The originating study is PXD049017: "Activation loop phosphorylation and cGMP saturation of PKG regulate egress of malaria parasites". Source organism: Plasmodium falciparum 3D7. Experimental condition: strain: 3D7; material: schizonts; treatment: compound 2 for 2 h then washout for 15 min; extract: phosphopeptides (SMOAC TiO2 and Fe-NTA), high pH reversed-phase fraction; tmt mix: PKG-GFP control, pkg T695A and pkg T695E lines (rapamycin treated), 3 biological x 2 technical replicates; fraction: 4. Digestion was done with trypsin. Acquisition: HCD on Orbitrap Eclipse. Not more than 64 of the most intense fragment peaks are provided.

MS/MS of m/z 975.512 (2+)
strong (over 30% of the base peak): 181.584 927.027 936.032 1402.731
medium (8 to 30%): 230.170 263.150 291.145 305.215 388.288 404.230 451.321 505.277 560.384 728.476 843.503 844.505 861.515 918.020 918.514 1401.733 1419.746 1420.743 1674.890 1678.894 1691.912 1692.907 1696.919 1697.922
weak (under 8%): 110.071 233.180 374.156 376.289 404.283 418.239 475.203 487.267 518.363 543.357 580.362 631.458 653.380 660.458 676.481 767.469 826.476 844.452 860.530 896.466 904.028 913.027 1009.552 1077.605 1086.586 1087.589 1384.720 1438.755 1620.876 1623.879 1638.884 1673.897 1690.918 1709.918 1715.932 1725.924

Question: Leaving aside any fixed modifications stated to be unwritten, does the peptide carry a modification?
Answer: Yes, report a TMTpro tag on the N-terminus, phosphorylation on S4 and a TMTpro tag on K11.

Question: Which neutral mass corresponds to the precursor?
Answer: (m/z − 1.00728) × 2 = 1949.009 Da.

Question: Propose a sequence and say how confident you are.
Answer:
* [TMTpro]-VRVS[Phospho]DNELSDK[TMTpro] | 98%

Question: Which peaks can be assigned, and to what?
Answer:
305.215,tag ion
376.289,a1
404.283,b1
451.321,y1
505.277,y6++
543.357,b2-NH3
560.384,b2
631.458,a3
653.380,y3
728.476,b4-H3PO4
843.503,b5-H3PO4
844.505,b5-H3PO4 M+1
1009.552,y6
1086.586,b7-H3PO4
1401.733,b10-H3PO4

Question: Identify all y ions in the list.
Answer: y1, y3 and y6.